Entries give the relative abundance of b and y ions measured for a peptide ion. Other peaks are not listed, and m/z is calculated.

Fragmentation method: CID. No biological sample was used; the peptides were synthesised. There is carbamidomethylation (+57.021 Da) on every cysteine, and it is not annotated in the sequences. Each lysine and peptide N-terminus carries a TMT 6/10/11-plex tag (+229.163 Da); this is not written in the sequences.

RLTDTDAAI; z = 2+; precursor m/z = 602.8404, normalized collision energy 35
358.219 2600 <b4^2>
386.271 200 <b1>
408.742 200 <b5^2>
466.256 10000 <b6^2>
501.775 3601 <b7^2>
537.293 6201 <b8^2>
715.430 600 <b4>
931.505 300 <b6>
1002.542 400 <b7>
1073.579 400 <b8>

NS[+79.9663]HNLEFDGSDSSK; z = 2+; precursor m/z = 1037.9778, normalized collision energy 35
344.213 400 <b1>
376.276 900 <y1>
463.308 400 <y2>
511.211 200 <b2>
550.340 5298 <y3>
648.270 200 <b3>
665.367 500 <y4>
752.399 400 <y5>
762.313 500 <b4>
763.312 100 <b11^2>
809.420 10000 <y6>
850.344 500 <b13^2>
875.397 700 <b5>
924.447 1500 <y7>
1004.440 1300 <b6>
1071.516 2200 <y8>
1151.508 900 <b7>
1200.558 1100 <y9>
1266.535 5400 <b8>
1313.642 600 <y10>
1410.589 400 <b10>
1427.685 2500 <y11>
1525.616 1600 <b11>
1564.744 1200 <y12>

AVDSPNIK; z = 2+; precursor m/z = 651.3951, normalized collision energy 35
301.207 1300 <b1>
376.276 2400 <y1>
400.276 900 <b2>
489.360 800 <y2>
515.303 10000 <b3>
602.335 1700 <b4>
603.403 600 <y3>
699.387 200 <b5>
700.456 2000 <y4>
787.488 8799 <y5>
813.430 500 <b6>
902.514 1600 <y6>
926.514 1400 <b7>
1001.583 900 <y7>

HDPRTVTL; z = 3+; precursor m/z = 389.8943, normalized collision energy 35
132.102 1600 <y1>
184.118 200 <b1^2>
233.150 1500 <y2>
241.632 1400 <b2^2>
332.218 200 <y3>
343.713 2800 <y6^2>
367.229 800 <b1>
368.209 700 <b4^2>
418.732 200 <b5^2>
433.266 100 <y4>
468.267 2900 <b6^2>
482.256 9302 <b2>
518.790 10000 <b7^2>
686.420 700 <y6>

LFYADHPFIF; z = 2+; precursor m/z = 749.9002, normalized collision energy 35
279.170 200 <y2>
330.679 100 <y5^2>
343.254 100 <b1>
488.758 1600 <b6^2>
490.323 100 <b2>
523.292 1400 <y4>
537.284 700 <b7^2>
610.819 4199 <b8^2>
653.386 2400 <b3>
660.350 200 <y5>
667.361 10000 <b9^2>
724.423 200 <b4>
839.450 1899 <b5>
976.509 4299 <b6>

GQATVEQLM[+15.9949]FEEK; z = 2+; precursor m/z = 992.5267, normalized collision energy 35
287.192 200 <b1>
376.276 4600 <y1>
415.250 1700 <b2>
486.287 1400 <b3>
505.318 3401 <y2>
585.307 400 <y7^2>
587.335 3701 <b4>
634.361 1801 <y3>
686.403 3000 <b5>
699.363 500 <y9^2>
749.887 300 <y10^2>
781.429 2600 <y4>
785.405 700 <y11^2>
815.446 5400 <b6>
849.435 200 <y12^2>
928.465 10000 <y5>
943.505 5801 <b7>
1041.549 1500 <y6>
1056.589 3999 <b8>
1169.607 1400 <y7>
1203.624 1300 <b9>
1298.650 2800 <y8>
1350.693 700 <b10>
1397.718 1200 <y9>
1479.735 1400 <b11>
1498.766 1000 <y10>
1569.803 500 <y11>
1608.778 2300 <b12>
1697.862 200 <y12>

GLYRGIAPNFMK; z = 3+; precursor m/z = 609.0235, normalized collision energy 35
188.642 500 <y1^2>
287.192 900 <b1>
327.696 200 <y3^2>
360.224 3401 <b4^2>
376.276 9102 <y1>
384.717 200 <y4^2>
388.734 1500 <b5^2>
400.276 1400 <b2>
433.244 4700 <y5^2>
445.276 2200 <b6^2>
468.762 1100 <y6^2>
480.795 4399 <b7^2>
507.316 8198 <y2>
525.304 400 <y7^2>
529.321 2300 <b8^2>
553.815 300 <y8^2>
563.339 2100 <b3>
586.343 8398 <b9^2>
631.866 1200 <y9^2>
654.385 6899 <y3>
659.877 6099 <b10^2>
713.397 1700 <y10^2>
719.440 700 <b4>
725.397 5698 <b11^2>
768.428 4199 <y4>
769.939 2800 <y11^2>
776.462 600 <b5>
865.480 10000 <y5>
889.546 1100 <b6>
936.517 2100 <y6>
960.583 3401 <b7>
1049.602 400 <y7>
1057.636 300 <b8>
1106.623 1700 <y8>
1171.678 600 <b9>
1318.747 500 <b10>
1449.787 400 <b11>

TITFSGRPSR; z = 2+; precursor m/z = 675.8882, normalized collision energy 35
331.218 1724 <b1>
359.204 3794 <y3>
444.302 2413 <b2>
496.790 6206 <b7^2>
510.783 345 <y9^2>
545.350 2759 <b3>
572.326 690 <y5>
588.832 10000 <b9^2>
659.358 8623 <y6>
692.418 690 <b4>
779.450 1035 <b5>
806.427 1724 <y7>
836.472 1035 <b6>
907.474 1724 <y8>
992.573 3103 <b7>
1020.559 1035 <y9>
1176.657 1724 <b9>

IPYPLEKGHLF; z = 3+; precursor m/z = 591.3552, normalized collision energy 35
279.170 555 <y2>
343.254 1667 <b1>
415.758 741 <y5^2>
416.229 555 <y3>
473.251 741 <y4>
480.279 741 <y6^2>
536.821 10000 <y7^2>
585.348 1851 <y8^2>
603.370 2963 <b3>
650.407 5371 <b7^2>
666.879 185 <y9^2>
678.918 8146 <b8^2>
715.406 1851 <y10^2>
747.448 4629 <b9^2>
803.990 370 <b10^2>
813.507 741 <b5>
830.509 555 <y5>
942.550 555 <b6>
959.551 555 <y6>

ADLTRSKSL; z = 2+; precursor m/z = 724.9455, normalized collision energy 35
301.207 1200 <b1>
416.234 5498 <b2>
437.253 100 <b6^2>
460.790 900 <y6^2>
517.332 10000 <y7^2>
529.318 600 <b3>
574.845 1100 <y8^2>
576.392 1000 <y3>
615.882 3301 <b7^2>
630.366 500 <b4>
659.398 3899 <b8^2>
663.424 2000 <y4>
786.467 1200 <b5>
819.525 500 <y5>
873.499 200 <b6>
920.573 1200 <y6>
1033.657 4600 <y7>
1148.684 900 <y8>

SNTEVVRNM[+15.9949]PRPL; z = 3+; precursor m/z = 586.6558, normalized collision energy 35
482.309 100 <y4>
549.316 1000 <y9^2>
565.312 10000 <b8^2>
638.829 100 <b9^2>
661.335 400 <b4>
760.404 200 <b5>

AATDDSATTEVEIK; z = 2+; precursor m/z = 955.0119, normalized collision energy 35
301.207 900 <b1>
372.244 1200 <b2>
376.276 3301 <y1>
473.292 900 <b3>
489.360 3301 <y2>
588.319 5898 <b4>
618.402 2700 <y3>
703.346 10000 <b5>
717.471 3000 <y4>
718.870 900 <y11^2>
790.378 1600 <b6>
846.513 1300 <y5>
861.415 2000 <b7>
947.561 500 <y6>
962.463 700 <b8>
1048.609 2200 <y7>
1063.510 600 <b9>
1119.646 1200 <y8>
1192.553 2600 <b10>
1206.678 7798 <y9>
1291.621 2000 <b11>
1321.705 4600 <y10>
1420.664 3101 <b12>
1436.732 900 <y11>
1533.748 1500 <b13>
1537.779 1000 <y12>
1608.817 1100 <y13>

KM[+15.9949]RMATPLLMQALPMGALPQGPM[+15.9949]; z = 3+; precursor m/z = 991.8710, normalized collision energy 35
320.127 200 <y3>
545.239 2000 <y5>
587.428 100 <b1>
658.323 200 <y6>
702.417 100 <b8^2>
758.959 100 <b9^2>
786.381 200 <y8>
824.479 500 <b10^2>
888.509 500 <b11^2>
917.422 300 <y9>
924.027 800 <b12^2>
980.569 900 <b13^2>
1014.475 1000 <y10>
1094.616 500 <b15^2>
1123.126 200 <b16^2>
1127.559 300 <y11>
1158.645 1801 <b17^2>
1193.690 100 <b6>
1215.187 10000 <b18^2>
1263.714 100 <b19^2>
1326.654 100 <y13>
1327.743 1600 <b20^2>
1356.254 1500 <b21^2>